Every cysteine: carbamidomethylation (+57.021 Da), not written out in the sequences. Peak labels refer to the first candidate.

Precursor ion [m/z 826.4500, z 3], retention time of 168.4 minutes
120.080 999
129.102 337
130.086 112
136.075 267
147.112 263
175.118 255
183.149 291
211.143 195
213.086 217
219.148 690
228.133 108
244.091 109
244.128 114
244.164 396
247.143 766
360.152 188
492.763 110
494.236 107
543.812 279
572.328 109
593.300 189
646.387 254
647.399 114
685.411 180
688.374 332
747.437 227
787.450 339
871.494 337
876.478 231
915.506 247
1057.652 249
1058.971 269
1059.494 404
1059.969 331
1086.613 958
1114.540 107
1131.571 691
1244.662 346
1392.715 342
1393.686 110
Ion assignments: F immonium 120.080, y1-H2O 129.102, y1-NH3 130.086, y1 147.112, PL-CO internal 183.149, PL internal 211.143, FV-CO internal 219.148, VQ internal 228.133, FV internal 247.143, b8-H2O 2+ 492.763, y10 2+ 543.812, y6 646.387, b5 688.374, y7 747.437, b6 787.450, y8 876.478, b7 915.506, y10 1086.613, b9-NH3 1114.540, b9 1131.571, b10 1244.662
Likeliest peptide: [Carbamyl]-VRELFVQSEIFPLETPAFAIK
Estimated confidence: near certain, 99%
Other candidates: none
PTMs: carbamylation on the N-terminus | Molecular formula: C117H181N27O32 | Error: -3.4 ppm | Bonds covered: 10 of 20 | From protein: GMP synthase [glutamine-hydrolyzing] (GMPS, P49915) | Position in protein: 45-65 | Taxon: Homo sapiens | Precursor neutral mass: 2476.328 Da | Order not shown by the fragments: V1-F5, S8-E9, P12-L13, P16-I20

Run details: Sample species: Homo sapiens. Sample conditions: run type: fraction series; strain: HEK293; material: cells; dose: 1 mg peptide; fraction: 02. The peptides come from proteins digested with trypsin. The data were collected using HCD fragmentation.